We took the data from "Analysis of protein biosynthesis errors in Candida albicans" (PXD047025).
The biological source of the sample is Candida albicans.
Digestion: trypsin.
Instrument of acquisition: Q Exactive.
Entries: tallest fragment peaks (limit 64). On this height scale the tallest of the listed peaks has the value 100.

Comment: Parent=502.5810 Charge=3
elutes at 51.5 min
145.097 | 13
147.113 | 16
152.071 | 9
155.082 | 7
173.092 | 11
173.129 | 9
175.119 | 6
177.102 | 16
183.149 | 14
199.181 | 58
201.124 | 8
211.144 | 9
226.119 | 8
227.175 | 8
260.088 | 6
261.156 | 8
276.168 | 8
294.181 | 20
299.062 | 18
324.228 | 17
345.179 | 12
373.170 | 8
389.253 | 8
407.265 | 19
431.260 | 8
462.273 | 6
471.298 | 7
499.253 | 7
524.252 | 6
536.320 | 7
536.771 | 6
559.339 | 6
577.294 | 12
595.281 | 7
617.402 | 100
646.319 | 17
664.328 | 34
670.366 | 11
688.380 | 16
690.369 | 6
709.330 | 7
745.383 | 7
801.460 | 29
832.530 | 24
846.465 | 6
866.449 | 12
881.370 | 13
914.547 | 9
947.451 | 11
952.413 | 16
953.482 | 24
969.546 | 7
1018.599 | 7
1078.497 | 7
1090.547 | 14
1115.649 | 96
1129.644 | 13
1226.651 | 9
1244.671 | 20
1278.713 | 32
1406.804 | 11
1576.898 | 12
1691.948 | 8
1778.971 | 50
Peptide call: GFNPHSGWSFITR
Conf.: 90%
Matched intensity: 12% | Cleavages seen: 7 of 12 | Protein: Uncharacterized protein (CAALFM_C208200WA, A0A1D8PI34) | Residues: 207-219 | Species: Candida albicans | Observed mass: 1504.721 Da
Fragment ions: 953.482 (y8); 952.413 (b9-18); 177.102 (a2); 1090.547 (y9); 866.449 (y7); 276.168 (y2); 389.253 (y3); 536.320 (y4); 175.119 (y1); 536.771 (y9-18^2)